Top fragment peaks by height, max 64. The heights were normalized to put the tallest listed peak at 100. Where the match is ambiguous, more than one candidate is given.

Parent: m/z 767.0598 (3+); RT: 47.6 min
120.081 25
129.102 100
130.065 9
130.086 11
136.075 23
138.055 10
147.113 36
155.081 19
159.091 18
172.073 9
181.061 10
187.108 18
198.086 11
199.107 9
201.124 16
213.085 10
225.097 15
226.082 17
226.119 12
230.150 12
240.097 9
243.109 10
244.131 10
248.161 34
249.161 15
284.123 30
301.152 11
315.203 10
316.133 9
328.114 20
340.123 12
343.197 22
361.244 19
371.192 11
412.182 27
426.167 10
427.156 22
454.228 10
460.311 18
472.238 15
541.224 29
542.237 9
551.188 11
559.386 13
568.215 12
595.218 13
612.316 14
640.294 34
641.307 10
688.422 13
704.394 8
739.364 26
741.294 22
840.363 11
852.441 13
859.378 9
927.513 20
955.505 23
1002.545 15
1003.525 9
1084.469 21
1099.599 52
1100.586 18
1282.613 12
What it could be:
1) QNNSWEVKDVPGEQEVVLTK, 0.90
Molecular formula: C100H159N27O35
Bond coverage: 9 of 19
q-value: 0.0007
Measured neutral mass: 2298.158 Da
Order not shown by the fragments: Q1-N2, N3-V10, G12-Q14
Ions assigned:
y1 +K 147.113
y2 +T 248.161
y3 +L 361.244
y4 +V 460.311
y5 +V 559.386
y6 +E 688.422
y9 +GEQ 1002.545
y10 +P 1099.599
b2 +QN 243.109
y1-H2O 129.102
y1-NH3 130.086
y2-H2O 230.150
y8-H2O 927.513
b2-H2O 225.097
b2-NH3 226.082
b3-NH3 340.123
b4-NH3 427.156
b6-H2O 741.294
b7-H2O 840.363
b9-NH3 1084.469
int(PGE) 284.123
int(VKD) 343.197
int(PGEQ) 412.182
int(EVKD) 472.238
int(PGEQE) 541.224
int(PGEQEV) 640.294
immonium W 159.091

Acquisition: Trypsin shaving of the conidial surface of four Aspergillus species (A. fumigatus, A. fischeri, A. oerlinghausenensis, A. lentulus) in resting and swollen (4 h germinated) conidia. The aim is to find surface proteins unique to A. fumigatus. Three biological replicates per species. Sample conditions: material: conidial surface peptides (trypsin shaving); medium: potato dextrose agar. Cleavage enzyme: trypsin. Instrument for these spectra: Q Exactive HF.